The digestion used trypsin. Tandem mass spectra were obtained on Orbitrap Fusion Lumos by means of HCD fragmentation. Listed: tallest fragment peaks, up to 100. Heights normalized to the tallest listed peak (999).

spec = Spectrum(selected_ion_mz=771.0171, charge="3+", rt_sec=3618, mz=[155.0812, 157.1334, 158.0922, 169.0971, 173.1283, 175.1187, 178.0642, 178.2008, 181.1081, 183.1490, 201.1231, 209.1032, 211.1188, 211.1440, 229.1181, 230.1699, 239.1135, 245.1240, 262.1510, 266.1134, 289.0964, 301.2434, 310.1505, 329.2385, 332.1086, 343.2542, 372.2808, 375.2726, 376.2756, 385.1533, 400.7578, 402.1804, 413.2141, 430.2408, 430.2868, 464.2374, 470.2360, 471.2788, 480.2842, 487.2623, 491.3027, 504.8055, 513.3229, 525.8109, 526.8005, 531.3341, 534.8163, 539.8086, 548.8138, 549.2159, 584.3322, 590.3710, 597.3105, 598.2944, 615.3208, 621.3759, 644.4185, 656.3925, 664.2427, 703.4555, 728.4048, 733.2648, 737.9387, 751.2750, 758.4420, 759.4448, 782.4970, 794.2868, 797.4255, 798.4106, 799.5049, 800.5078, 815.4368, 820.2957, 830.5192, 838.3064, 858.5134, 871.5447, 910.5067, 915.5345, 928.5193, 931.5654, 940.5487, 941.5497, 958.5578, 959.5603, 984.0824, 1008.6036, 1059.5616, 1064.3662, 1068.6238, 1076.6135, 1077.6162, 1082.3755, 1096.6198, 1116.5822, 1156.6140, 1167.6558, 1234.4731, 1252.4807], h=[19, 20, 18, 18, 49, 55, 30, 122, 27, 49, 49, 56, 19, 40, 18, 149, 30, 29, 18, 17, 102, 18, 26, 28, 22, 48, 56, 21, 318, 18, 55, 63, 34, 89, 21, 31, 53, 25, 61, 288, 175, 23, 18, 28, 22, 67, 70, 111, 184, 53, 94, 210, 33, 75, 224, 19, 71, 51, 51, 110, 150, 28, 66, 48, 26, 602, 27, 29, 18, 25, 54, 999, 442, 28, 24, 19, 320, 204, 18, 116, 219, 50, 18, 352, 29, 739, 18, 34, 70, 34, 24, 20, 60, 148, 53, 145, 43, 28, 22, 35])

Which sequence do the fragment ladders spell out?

Neutral mass 2310.029 Da (precursor m/z 771.0171, 3+).

Beginning at water plus a proton (19.018), read the y ions from the C-terminus:
y1 175.1187: +156.1009 = R
y2 262.1510: +87.0323 = S
y4 430.2408: +168.0898 = a gap that could be A + P
y5 487.2623: +57.0215 = G
y6 615.3208: +128.0585 = Q
y7 728.4048: +113.0840 = L/I
y8 815.4368: +87.0320 = S
y9 928.5193: +113.0825 = L/I
y10 1059.5616: +131.0423 = M
y11 1116.5822: +57.0206 = G
Spacing between the final y ion and MH+: 1194.45 = a stretch of undetermined residues

b series, N-terminal end first, starting from the mass of a proton (1.007):
b2 289.0964: +288.0891 = a gap that could be C(+57.02) + Q
b3 402.1804: +113.0840 = L/I
b4 549.2159: +147.0355 = M(+15.99)
b5 664.2427: +115.0268 = D
b6 751.2750: +87.0323 = S
b7 838.3064: +87.0314 = S
b9 1082.3755: +244.0691 = a gap that could be D + E, or M(+15.99) + P
b11 1252.4807: +170.1052 = a gap that could be A + V, or G + L/I

Between the cleavages of b 1082.3755 and y 1116.5822, by the precursor mass: 113.09 = L/I

These singly charged ions give only part of the sequence: [288.0891 Da]LM(ox)DSS[244.0691 Da]LGMLSLQG[168.0898 Da]SR. L = Leu or Ile.

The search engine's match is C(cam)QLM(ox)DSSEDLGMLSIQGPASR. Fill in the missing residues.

- C(cam)Q: calculated 288.089, observed 288.0891
- ED: calculated 244.070, observed 244.0691
- PA: calculated 168.090, observed 168.0898
The whole peptide comes to 2310.029 Da, against 2310.029 measured.

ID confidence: 99%
Explained peaks:
815.4368 → y8
487.2623 → y5
615.3208 → y6
928.5193 → y9
728.4048 → y7
1082.3755 → b9
1116.5822 → y11
289.0964 → b2
430.2408 → y4
598.2944 → y6-NH3
1059.5616 → y10
402.1804 → b3
175.1187 → y1
470.2360 → y5-NH3
549.2159 → b4
664.2427 → b5
751.2750 → b6
1252.4807 → b11
1064.3662 → b9-H2O
413.2141 → y4-NH3
597.3105 → y6-H2O
245.1240 → y2-NH3
733.2648 → b6-H2O
820.2957 → b7-H2O
798.4106 → y8-NH3
332.1086 → internal-SED
1234.4731 → b11-H2O
838.3064 → b7
262.1510 → y2
797.4255 → y8-H2O
910.5067 → y9-H2O
158.0922 → y1-NH3
385.1533 → b3-NH3